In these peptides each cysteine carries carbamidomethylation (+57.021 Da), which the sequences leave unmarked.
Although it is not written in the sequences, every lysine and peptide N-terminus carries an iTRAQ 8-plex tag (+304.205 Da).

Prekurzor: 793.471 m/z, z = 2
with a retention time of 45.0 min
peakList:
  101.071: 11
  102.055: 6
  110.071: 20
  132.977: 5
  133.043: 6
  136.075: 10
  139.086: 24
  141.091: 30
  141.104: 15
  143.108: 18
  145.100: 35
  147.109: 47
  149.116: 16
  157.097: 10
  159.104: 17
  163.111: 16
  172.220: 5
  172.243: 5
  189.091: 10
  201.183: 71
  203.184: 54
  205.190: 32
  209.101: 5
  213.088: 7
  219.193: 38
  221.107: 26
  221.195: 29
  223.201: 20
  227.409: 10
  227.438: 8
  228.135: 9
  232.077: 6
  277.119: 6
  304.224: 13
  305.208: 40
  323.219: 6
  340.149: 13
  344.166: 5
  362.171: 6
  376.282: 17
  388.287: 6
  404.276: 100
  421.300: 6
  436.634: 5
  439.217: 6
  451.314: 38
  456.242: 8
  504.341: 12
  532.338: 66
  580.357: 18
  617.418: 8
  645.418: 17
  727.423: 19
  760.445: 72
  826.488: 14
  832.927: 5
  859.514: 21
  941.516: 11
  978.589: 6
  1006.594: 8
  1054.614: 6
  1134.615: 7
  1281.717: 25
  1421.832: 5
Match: VQIDVFEK (prob. 99%)
Modifications: only the fixed ones
Monoisotopic mass: 1584.9337 Da
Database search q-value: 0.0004
Neutral mass: 1584.927 Da
Residues whose order the peaks leave open: none
Interpreted peaks: 101.07 (Q immonium); 102.06 (E immonium); 305.21 (whole tag); 362.17 (DVF internal); 376.28 (a1); 404.28 (b1); 451.31 (y1); 456.24 (QIDV internal); 504.34 (a2); 532.34 (b2); 580.36 (y2); 617.42 (a3); 645.42 (b3); 727.42 (y3); 760.45 (b4); 826.49 (y4); 859.51 (b5); 941.52 (y5)

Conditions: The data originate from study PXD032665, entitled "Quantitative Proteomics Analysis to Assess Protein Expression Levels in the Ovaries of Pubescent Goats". organism=Capra hircus. The sample: strain: Anhui white goat; material: ovary; itraq mix: prepubertal and pubertal ovaries. The digestion used trypsin. Data acquired on Q Exactive HF.